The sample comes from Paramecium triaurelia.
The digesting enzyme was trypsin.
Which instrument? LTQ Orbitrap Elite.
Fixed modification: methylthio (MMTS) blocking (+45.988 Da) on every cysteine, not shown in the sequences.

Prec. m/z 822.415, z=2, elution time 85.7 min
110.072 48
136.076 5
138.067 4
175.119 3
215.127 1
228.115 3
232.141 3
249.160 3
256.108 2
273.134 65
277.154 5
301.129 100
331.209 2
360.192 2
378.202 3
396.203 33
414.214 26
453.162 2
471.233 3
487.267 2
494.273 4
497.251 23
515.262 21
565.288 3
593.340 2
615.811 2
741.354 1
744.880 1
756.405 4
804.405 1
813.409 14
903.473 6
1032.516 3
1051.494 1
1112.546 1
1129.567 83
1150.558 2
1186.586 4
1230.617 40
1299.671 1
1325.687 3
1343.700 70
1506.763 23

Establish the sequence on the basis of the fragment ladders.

The precursor ion at m/z 822.415 carries charge 2+, so its neutral mass is 1642.815 Da.

In the y series, reading runs from the C-terminus and begins at water plus a proton (19.018):
y1 175.119: +156.101 = R
y2 232.141: +57.022 = G
y3 331.209: +99.068 = V
y4 494.273: +163.064 = Y
y5 593.340: +99.067 = V
y6 756.405: +163.065 = Y
y7 903.473: +147.068 = F
y8 1032.516: +129.043 = E
y9 1129.567: +97.051 = P
y10 1230.617: +101.050 = T
y11 1343.700: +113.083 = L/I
y12 1506.763: +163.063 = Y
Between the last y ion and the whole peptide (MH+): 137.06 = H

b ions, from the N-terminus, starting at a proton (1.007):
b2 301.129: +300.122 = possibly H + Y, or N + W (order not shown)
b3 414.214: +113.085 = L/I
b4 515.262: +101.048 = T
b6 741.354: +226.092 = possibly E + P (order not shown)
b8 1051.494: +310.140 = possibly F + Y (order not shown)
b9 1150.558: +99.064 = V

HYLTPEFYVYVGR, calculated mass 1642.814 Da, is the peptide that was matched. These steps cannot tell L from I.

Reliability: 0.99
Peak assignments:
110.072 → immonium H
136.076 → immonium Y
175.119 → y(1)
232.141 → y(2)
249.160 → int. YL-CO
273.134 → a(2)
277.154 → int. YL
301.129 → b(2)
331.209 → y(3)
360.192 → int. YLT-H2O
378.202 → int. YLT
396.203 → b(3)-H2O
414.214 → b(3)
487.267 → a(4)
494.273 → y(4)
497.251 → b(4)-H2O
515.262 → b(4)
565.288 → y(9)^2
593.340 → y(5)
615.811 → y(10)^2
741.354 → b(6)
744.880 → y(12)-H2O^2
756.405 → y(6)
813.409 → prec-H2O^2
903.473 → y(7)
1032.516 → y(8)
1051.494 → b(8)
1112.546 → y(9)-NH3
1129.567 → y(9)
1150.558 → b(9)
1230.617 → y(10)
1325.687 → y(11)-H2O
1343.700 → y(11)
1506.763 → y(12)